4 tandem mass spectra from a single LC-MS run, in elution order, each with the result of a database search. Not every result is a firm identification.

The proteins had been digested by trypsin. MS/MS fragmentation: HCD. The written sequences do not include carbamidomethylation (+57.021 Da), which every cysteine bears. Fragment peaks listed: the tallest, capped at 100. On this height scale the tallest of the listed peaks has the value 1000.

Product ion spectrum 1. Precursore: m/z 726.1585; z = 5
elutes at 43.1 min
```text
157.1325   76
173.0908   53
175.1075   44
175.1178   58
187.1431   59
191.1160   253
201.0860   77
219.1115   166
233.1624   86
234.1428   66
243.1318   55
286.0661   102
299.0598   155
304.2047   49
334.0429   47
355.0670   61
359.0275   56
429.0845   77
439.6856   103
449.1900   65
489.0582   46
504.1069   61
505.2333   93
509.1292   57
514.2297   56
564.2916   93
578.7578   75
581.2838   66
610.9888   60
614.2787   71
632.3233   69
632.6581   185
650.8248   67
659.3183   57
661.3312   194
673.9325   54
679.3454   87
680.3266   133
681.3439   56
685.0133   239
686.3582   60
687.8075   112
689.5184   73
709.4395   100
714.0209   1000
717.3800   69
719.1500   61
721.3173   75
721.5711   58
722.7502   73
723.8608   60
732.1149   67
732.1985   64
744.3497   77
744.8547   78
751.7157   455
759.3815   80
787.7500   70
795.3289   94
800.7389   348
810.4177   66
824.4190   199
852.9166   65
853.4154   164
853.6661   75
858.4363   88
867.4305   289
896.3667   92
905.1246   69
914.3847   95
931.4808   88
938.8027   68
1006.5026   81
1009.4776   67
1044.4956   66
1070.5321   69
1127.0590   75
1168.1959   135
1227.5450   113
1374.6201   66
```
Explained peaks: [(234.1428, "y2"), (680.3266, "y6"), (632.3233, "y18 3+"), (661.3312, "y19 3+"), (685.0133, "y20 3+"), (1070.5321, "y21 2+"), (714.0209, "y21 3+"), (1127.0590, "y22 2+"), (751.7157, "y22 3+"), (800.7389, "y23 3+"), (824.4190, "y24 3+"), (867.4305, "y25 3+"), (905.1246, "y26 3+"), (938.8027, "y27 3+"), (219.1115, "b2"), (914.3847, "b9"), (1227.5450, "b12"), (1374.6201, "b13"), (795.3289, "b8-H2O"), (896.3667, "b9-H2O"), (191.1160, "a2"), (722.7502, "precursor-NH3 5+"), (173.0908, "int. EA-CO"), (201.0860, "int. EA"), (243.1318, "int. IE")]
Sequence: FAGGDYTTTIEAFISASGRAIQGGTSHHLGQNFSK
P(correct): 0.90
Modifications: none
Cleavages seen: 13 of 34
Residues the ladder does not order: F1-A2, G3-T8, G18-L29, G30-F33, S34-K35

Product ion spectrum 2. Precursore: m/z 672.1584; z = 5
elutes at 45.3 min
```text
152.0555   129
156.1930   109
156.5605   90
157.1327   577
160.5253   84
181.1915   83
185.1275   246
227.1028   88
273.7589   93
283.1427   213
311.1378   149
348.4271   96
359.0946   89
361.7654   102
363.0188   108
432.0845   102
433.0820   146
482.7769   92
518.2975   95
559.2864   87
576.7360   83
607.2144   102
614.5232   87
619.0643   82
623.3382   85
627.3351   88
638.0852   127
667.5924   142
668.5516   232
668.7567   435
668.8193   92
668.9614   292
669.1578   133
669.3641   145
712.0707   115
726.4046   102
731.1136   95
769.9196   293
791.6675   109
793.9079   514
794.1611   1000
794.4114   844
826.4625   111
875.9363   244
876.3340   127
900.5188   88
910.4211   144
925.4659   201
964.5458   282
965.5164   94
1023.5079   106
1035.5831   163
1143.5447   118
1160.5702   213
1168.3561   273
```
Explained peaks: [(910.4211, "y7"), (1023.5079, "y8"), (1160.5702, "y9"), (794.4114, "y13 2+"), (875.9363, "y14 2+"), (925.4659, "y15 2+"), (185.1275, "b2"), (1143.5447, "y9-NH3"), (157.1327, "a2"), (668.5516, "precursor-H2O 5+"), (668.7567, "precursor-NH3 5+"), (668.9614, "precursor-NH3 5+ iso1"), (669.1578, "precursor-NH3 5+ iso2"), (669.3641, "precursor-NH3 5+ iso3")]
Sequence: AITSAYYRGAVGALLVYDIAKHLTYENVER
P(correct): 0.60

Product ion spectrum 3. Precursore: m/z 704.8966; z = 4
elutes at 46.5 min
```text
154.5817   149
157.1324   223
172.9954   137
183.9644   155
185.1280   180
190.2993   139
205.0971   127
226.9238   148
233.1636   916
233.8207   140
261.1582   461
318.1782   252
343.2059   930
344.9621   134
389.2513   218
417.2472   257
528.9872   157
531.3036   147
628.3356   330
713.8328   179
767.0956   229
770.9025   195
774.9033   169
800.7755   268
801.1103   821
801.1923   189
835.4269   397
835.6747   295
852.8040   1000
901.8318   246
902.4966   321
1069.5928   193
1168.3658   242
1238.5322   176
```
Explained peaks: [(343.2059, "y3"), (628.3356, "y6"), (1069.5928, "y10"), (767.0956, "y21 3+"), (800.7755, "y22 3+"), (852.8040, "y24 3+"), (901.8318, "y25 3+"), (261.1582, "b2"), (318.1782, "b3"), (417.2472, "b4"), (233.1636, "a2"), (389.2513, "a4"), (205.0971, "int. FG")]
Sequence: IFGVTTLDIVRANTFVAELKGLDPAR
P(correct): 0.90
Modifications: none
Cleavages seen: 8 of 25
Residues the ladder does not order: T6-V16, A17-K20, G21-D23, P24-R26

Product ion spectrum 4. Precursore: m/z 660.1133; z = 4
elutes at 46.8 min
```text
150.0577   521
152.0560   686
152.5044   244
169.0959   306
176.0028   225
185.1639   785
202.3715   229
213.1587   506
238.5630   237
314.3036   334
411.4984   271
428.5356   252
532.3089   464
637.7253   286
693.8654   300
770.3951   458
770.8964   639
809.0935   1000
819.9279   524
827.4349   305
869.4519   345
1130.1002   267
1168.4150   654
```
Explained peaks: [(532.3089, "y5"), (770.3951, "y13 2+"), (819.9279, "y14 2+"), (869.4519, "y15 2+"), (809.0935, "y22 3+"), (213.1587, "b2"), (185.1639, "a2"), (169.0959, "int. PA"), (770.8964, "y13 2+ iso1")]
Sequence: VLPAVGISYVVYENMKQTLGVTQK
P(correct): 0.60